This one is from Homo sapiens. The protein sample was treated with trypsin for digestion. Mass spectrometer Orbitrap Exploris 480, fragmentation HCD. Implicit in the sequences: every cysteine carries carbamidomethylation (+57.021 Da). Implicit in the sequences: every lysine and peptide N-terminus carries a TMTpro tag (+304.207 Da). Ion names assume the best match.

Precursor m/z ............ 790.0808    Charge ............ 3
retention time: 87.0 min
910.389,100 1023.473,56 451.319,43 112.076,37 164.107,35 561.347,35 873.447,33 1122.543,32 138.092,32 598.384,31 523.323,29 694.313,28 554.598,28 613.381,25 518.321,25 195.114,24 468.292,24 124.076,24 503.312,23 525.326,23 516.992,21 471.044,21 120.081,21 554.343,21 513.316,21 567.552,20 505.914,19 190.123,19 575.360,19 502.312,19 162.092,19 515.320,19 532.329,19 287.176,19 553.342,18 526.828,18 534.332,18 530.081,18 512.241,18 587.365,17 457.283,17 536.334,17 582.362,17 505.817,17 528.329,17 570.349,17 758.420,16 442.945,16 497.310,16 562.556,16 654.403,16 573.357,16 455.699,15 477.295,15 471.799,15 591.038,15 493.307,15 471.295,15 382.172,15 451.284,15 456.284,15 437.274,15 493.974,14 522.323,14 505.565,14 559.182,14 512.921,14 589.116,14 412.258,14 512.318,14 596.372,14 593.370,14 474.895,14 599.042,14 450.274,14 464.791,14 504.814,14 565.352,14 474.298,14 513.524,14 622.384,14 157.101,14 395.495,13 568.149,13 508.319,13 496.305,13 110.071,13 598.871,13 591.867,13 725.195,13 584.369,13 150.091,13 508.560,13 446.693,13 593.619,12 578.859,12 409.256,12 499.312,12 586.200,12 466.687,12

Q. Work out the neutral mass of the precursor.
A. 2367.221 Da [(m/z − 1.00728) × 3].

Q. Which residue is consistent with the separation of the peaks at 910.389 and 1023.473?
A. The step is 113.084; leucine or isoleucine (L/I) has residue mass 113.084 and matches it.

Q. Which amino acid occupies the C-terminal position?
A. Residue: lysine (K).

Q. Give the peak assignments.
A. 120.081 imm(F), 451.319 y1, 598.384 y2, 694.313 b4, 758.420 y3, 873.447 y4, 910.389 b6, 1023.473 b7, 1122.543 b8

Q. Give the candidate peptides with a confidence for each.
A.
1. GGCDSELVIFLDCFK | 99%

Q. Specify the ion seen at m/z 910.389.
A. m/z 910.389: b6, the first 6 residues (GGCDSE), charge 1+.

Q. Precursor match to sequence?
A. That is an error of +4.5 ppm, since the calculated m/z is 790.0773.